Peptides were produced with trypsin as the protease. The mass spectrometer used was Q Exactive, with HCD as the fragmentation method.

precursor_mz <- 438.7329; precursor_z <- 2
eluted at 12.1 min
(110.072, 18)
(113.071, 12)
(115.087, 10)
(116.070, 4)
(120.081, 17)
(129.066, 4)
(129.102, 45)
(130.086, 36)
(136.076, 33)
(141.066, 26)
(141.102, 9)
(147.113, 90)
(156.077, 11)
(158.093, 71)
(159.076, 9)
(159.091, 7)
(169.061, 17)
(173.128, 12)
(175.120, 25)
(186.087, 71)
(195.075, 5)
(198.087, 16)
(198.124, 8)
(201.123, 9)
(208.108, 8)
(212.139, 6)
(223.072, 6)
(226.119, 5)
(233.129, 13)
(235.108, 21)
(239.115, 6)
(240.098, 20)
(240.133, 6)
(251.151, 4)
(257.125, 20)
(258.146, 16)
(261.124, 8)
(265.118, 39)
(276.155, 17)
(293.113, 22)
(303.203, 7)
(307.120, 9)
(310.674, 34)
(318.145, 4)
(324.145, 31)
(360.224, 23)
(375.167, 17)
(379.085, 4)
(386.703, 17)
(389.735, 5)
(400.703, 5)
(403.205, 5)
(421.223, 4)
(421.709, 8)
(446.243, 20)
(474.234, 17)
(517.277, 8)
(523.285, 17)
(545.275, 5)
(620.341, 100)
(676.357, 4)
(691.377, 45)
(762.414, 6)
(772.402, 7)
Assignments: y1 (147.113) | y3 (303.203) | y4 (360.224) | y5 (523.285) | y6 (620.341) | y6++ (310.674) | y7 (691.377) | y8 (762.414) | b2 (186.087) | b3 (257.125) | y1-H2O (129.102) | y1-NH3 (130.086) | b2-NH3 (169.061) | b3-H2O (239.115) | b3-NH3 (240.098) | a2 (158.093) | int(PY-CO) (233.129) | int(AAP) (240.133) | int(PY) (261.124) | int(PYG) (318.145) | int(PYGG) (375.167) | int(PYGGV) (474.234) | Y immonium (136.076)
Peptide candidates: {"NAAPYGGVK": "99%"}
Mods: none; Formula: C39H61N11O12; Intensity explained: 60%; Bond coverage: 7 of 8; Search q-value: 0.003; Observed mass: 875.451 Da; Termini: one end was not made by the enzyme